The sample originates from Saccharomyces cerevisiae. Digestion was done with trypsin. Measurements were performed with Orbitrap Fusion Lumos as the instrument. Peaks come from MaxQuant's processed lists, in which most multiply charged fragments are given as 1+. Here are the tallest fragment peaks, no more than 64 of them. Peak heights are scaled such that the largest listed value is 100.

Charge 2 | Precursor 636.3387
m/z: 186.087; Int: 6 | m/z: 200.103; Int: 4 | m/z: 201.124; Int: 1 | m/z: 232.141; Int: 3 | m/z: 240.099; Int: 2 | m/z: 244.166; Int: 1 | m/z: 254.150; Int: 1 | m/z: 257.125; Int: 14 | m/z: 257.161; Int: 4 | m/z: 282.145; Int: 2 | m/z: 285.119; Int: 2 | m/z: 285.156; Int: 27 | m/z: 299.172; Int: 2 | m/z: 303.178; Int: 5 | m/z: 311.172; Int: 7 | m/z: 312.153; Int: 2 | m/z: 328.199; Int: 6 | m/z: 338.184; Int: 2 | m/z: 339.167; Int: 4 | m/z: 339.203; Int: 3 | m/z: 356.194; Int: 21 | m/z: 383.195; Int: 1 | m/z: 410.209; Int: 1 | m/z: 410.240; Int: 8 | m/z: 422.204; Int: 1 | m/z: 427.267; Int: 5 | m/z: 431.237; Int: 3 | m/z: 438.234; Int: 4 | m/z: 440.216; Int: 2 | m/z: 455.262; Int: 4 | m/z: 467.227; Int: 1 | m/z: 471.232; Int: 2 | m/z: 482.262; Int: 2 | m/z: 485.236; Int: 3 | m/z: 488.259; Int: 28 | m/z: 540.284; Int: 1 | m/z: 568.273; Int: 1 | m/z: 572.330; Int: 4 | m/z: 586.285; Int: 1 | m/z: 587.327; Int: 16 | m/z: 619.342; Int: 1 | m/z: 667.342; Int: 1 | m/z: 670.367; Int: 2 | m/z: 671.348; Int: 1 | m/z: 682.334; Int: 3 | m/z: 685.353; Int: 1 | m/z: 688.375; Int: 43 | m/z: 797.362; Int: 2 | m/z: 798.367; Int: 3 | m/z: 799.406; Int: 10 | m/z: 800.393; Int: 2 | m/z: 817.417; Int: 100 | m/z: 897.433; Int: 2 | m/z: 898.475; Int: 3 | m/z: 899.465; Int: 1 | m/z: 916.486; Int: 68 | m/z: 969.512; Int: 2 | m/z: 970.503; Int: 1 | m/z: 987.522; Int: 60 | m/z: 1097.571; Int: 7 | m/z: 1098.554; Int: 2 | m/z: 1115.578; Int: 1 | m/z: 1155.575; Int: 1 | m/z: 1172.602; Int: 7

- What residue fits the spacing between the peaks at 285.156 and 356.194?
  Gap of 71.038 observed, consistent with residue mass 71.037 for alanine (A).

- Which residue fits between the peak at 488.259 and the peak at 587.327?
  For a gap of 99.068, the match is valine (V), with residue mass 99.068.

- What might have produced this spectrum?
  VGQAVETVGQAGR
Estimated confidence: 99%

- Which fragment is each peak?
  y2 +GR (232.141) | y3 +A (303.178) | y4 +Q (431.237) | y5 +G (488.259) | y6 +V (587.327) | y7 +T (688.375) | y8 +E (817.417) | y9 +V (916.486) | y10 +A (987.522) | y11 +Q (1115.578) | y12 +G (1172.602) | b3 +VGQ (285.156) | b4 +A (356.194) | b5 +V (455.262) | b7 +ET (685.353) | y5-17 (471.232) | y7-18 (670.367) | y7-17 (671.348) | y8-18 (799.406) | y8-17 (800.393) | y9-18 (898.475) | y9-17 (899.465) | y10-17 (970.503) | y11-17 (1098.554) | y12-17 (1155.575) | b4-18 (338.184) | b4-17 (339.167) | b5-17 (438.234) | b7-18 (667.342) | a3 (257.161) | a4 (328.199) | a5 (427.267) | int. GQ (186.087) | int. QA (200.103) | int. TV (201.124) | int. GQA (257.125) | int. QAV (299.172)